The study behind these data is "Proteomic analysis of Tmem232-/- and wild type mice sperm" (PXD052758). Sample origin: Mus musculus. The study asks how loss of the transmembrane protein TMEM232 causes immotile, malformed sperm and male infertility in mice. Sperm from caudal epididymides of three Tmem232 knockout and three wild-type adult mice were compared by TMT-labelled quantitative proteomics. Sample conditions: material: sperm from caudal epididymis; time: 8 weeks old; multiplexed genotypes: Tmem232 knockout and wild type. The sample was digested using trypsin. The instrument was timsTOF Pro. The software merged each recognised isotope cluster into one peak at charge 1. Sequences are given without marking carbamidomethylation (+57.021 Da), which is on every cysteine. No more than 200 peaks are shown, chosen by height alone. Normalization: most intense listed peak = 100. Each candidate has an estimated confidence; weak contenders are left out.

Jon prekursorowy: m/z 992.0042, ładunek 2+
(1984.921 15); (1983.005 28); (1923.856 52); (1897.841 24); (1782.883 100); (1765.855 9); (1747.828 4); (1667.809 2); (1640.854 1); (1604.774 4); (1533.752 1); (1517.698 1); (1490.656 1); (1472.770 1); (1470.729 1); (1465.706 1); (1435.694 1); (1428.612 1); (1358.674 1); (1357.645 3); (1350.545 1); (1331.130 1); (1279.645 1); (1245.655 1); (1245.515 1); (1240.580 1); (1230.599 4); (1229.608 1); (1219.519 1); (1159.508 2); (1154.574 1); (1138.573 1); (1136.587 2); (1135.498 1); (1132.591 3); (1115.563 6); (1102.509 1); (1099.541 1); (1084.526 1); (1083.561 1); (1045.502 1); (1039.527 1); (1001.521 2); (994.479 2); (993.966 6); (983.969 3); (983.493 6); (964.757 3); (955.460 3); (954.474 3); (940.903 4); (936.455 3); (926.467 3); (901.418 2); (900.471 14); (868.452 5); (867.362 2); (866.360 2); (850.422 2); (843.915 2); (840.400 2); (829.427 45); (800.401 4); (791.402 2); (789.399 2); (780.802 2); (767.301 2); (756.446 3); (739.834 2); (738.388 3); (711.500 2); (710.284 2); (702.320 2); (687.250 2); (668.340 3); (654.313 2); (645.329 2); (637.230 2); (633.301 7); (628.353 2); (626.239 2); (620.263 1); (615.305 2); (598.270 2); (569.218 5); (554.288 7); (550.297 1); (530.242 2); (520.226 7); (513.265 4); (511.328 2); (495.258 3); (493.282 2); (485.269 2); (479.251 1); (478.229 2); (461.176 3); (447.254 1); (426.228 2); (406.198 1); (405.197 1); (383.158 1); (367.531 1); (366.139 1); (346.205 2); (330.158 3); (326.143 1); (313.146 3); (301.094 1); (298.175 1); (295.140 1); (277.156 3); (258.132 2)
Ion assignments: y3 (405.197) | y4 (520.226) | y5 (633.301) | y7 (829.427) | y8 (900.471) | y9 (1001.521) | y10 (1115.563) | y11 (1229.608) | y11²⁺ (615.305) | y12 (1357.645) | y13 (1470.729) | y16 (1782.883) | b3 (298.175) | b5 (513.265) | b8 (868.452) | b10 (1083.561) | b11 (1154.574) | y14-NH3²⁺ (791.402) | y15-H2O (1667.809) | y16-NH3 (1765.855) | b5-H2O (495.258) | b11-H2O (1136.587) | a5 (485.269) | p-NH3²⁺ (983.493) | p (1983.005) | int PSQLQ (554.288) | int PSQLQN (668.340)
Proposed peptide: SLPSQLQNNTAPVIDEEK - 0.99
Mods: none
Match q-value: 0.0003
Source protein: Cylicin-2 (Cylc2, A0A571BEE2)
Taxon: Mus musculus
Observed mass: 1981.994 Da
Residues whose order the peaks leave open: S1-L2, S4-Q5, P12-V13, E16-K18